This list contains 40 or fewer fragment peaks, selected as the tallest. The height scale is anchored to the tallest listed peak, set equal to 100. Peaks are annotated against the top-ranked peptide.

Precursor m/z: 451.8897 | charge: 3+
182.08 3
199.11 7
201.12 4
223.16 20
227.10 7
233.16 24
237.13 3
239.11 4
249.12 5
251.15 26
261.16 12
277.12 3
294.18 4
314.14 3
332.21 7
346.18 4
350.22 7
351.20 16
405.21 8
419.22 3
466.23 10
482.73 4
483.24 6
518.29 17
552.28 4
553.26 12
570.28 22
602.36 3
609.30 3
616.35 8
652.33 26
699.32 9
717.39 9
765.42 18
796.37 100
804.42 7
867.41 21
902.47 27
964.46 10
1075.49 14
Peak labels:
346.18 y3 +NGR
483.24 y4 +H
570.28 y5 +S
699.32 y6 +E
796.37 y7 +P
867.41 y8 +A
964.46 y9 +P
482.73 y9 2+
261.16 b2 +IF
1075.49 y10-H2O
233.16 a2
199.11 internal EP-CO
227.10 internal EP
249.12 internal FE-CO
277.12 internal FE
314.14 internal PES
First choice: IFEPAPESHNGR, near certain, 99%
PTMs: none
Elemental formula: C59H88N18O19
Monoisotopic mass: 1352.6473 Da
Matched intensity: 50%
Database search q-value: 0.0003
Neutral mass: 1352.647 Da
Stretches of unproven order: I1-F2, N10-R12

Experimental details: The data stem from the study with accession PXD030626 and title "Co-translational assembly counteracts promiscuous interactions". organism=Saccharomyces cerevisiae. Recorded for this sample: material: affinity pull-down eluate. Digestion protease: trypsin. Data acquired on Orbitrap Fusion Lumos. Processing: isotope clusters collapsed and converted to charge 1; other peaks left as measured.